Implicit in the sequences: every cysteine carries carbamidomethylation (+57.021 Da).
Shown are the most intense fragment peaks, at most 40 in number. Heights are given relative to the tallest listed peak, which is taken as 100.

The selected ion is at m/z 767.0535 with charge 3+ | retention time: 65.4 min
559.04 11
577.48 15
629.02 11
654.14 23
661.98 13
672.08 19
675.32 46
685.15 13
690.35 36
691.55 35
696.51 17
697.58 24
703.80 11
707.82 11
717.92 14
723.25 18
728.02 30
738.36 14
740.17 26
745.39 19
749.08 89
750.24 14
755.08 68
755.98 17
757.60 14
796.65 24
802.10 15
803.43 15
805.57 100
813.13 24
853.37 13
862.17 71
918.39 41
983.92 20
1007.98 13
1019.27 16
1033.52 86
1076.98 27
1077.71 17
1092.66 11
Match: TSSTSIILDGFNW(+31.99)AVNDIVSK
Confidence: very low
Next best: none close
Neutral mass: 2298.139 Da
Ions assigned: 675.32: y6 | 749.08: y13^2+ | 805.57: y14^2+ | 862.17: y15^2+ | 690.35: b7 | 803.43: b8 | 728.02: b13^2+ | 813.13: b15^2+ | 983.92: b18^2+ | 1033.52: b19^2+ | 1076.98: b20^2+ | 918.39: b9 or y16^2+

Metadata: Sampled organism(s): Verticillium longisporum. Sample conditions: strain: Vl43; material: culture supernatant (exoproteome); medium: simulated xylem medium; time: 4 days in test medium after 4 days pre-culture. Proteins were cut into peptides with trypsin. Mass spectrometer LTQ Orbitrap Velos, fragmentation CID. Expect fragment mass errors of up to 0.5 m/z.